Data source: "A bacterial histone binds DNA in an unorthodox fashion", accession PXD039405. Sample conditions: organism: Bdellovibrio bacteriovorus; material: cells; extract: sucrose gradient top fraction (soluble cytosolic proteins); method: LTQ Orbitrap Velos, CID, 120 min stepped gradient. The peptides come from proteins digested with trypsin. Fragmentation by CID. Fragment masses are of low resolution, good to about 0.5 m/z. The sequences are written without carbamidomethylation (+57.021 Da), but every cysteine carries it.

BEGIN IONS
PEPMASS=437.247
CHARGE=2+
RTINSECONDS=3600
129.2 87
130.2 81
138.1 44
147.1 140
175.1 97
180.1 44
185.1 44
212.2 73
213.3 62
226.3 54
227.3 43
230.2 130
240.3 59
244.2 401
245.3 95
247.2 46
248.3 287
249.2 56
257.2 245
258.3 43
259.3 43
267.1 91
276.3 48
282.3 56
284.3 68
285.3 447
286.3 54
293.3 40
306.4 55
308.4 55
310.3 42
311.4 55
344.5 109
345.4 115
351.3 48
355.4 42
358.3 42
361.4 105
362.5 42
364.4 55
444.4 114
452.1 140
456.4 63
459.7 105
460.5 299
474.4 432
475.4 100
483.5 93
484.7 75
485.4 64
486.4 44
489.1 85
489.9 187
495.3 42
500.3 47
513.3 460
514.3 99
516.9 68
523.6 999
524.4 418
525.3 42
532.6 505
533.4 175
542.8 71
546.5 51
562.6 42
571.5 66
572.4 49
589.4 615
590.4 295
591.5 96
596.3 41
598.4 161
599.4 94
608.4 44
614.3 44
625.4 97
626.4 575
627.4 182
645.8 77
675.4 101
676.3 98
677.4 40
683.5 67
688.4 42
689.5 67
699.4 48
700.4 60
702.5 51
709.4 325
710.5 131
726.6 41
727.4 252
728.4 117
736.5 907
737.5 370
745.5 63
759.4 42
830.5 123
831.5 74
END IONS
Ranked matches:
1. HFDLLTK | toss-up
2. HFDILTK | toss-up
Assigned peaks (best match): 129.2 y1-H2O, 147.1 y1, 230.2 y2-H2O, 248.3 y2, 257.2 a2, 267.1 b2-H2O, 285.3 b2, 361.4 y3, 456.4 y4-H2O, 474.4 y4, 475.4 y4 13C, 495.3 b4-H2O, 513.3 b4, 514.3 b4 13C, 571.5 y5-H2O, 589.4 y5, 590.4 y5 13C, 598.4 a5, 608.4 b5-H2O, 626.4 b5, 627.4 b5 13C, 709.4 b6-H2O, 710.5 b6-H2O 13C, 727.4 b6, 728.4 b6 13C, 736.5 y6, 737.5 y6 13C